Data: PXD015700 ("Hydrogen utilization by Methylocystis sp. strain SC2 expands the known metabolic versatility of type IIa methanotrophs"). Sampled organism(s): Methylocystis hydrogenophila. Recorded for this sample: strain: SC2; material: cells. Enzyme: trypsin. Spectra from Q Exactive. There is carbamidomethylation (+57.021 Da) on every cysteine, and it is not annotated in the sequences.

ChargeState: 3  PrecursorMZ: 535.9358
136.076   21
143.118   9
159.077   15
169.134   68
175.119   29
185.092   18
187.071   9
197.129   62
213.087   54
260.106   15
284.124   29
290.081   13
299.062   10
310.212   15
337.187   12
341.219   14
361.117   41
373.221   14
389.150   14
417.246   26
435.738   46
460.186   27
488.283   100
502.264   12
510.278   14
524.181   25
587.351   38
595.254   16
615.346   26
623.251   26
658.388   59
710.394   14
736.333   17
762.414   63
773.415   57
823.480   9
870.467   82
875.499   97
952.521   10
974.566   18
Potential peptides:
1) VCEAYIPDAVAIER: secure, 99%
Molecular formula: C70H112N18O23S
Precursor error: -0.8 ppm
Intensity explained: 61%
Cleavages seen: 11 of 13
Ions assigned:
* 175.119 = y1
* 417.246 = y3
* 488.283 = y4
* 587.351 = y5
* 658.388 = y6
* 773.415 = y7
* 870.467 = y8
* 435.738 = y8++
* 260.106 = b2
* 389.150 = b3
* 460.186 = b4
* 623.251 = b5
* 736.333 = b6
* 595.254 = a5
* 185.092 = int. PD-CO
* 213.087 = int. PD
* 284.124 = int. PDA
* 290.081 = int. CE
* 361.117 = int. CEA
* 524.181 = int. CEAY
* 136.076 = immonium Y
Further peaks fit a co-eluting peptide: DAGAEIVEISLPHTR [z=3] - b2 187.071, y4 510.278, y6 710.394, y7 823.480, y8 952.521